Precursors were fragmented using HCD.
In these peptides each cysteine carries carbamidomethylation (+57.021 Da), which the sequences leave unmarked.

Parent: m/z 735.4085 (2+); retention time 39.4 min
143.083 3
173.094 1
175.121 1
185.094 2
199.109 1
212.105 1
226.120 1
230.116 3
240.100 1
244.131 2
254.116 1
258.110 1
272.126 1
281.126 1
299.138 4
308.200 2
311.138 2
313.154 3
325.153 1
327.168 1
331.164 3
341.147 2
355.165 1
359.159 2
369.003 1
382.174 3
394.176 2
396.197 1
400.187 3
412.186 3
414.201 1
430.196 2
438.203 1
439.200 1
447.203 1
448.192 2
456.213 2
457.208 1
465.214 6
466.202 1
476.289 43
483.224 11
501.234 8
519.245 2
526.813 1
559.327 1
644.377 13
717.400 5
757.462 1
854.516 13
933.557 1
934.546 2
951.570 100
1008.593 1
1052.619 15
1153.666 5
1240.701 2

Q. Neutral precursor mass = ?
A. Taking the proton mass 1.00728 off the m/z and then multiplying by 2 gives 1468.802 Da.

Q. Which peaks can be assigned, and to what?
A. 175.121 is y1, 644.377 is y6, 757.462 is y7, 854.516 is y8, 951.570 is y9, 476.289 is y9^2+, 1052.619 is y10, 526.813 is y10^2+, 1153.666 is y11, 1240.701 is y12, 143.083 is b2, 230.116 is b3, 519.245 is b6, 933.557 is y9-18, 934.546 is y9-17, 212.105 is b3-18, 299.138 is b4-18, 400.187 is b5-18, 501.234 is b6-18, 185.094 is internal-PS, 199.109 is internal-TP, 254.116 is internal-PSS-18, 272.126 is internal-PSS, 308.200 is internal-PPL

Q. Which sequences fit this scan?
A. AASSTTPPLPSSVVR
Probability correct: 99%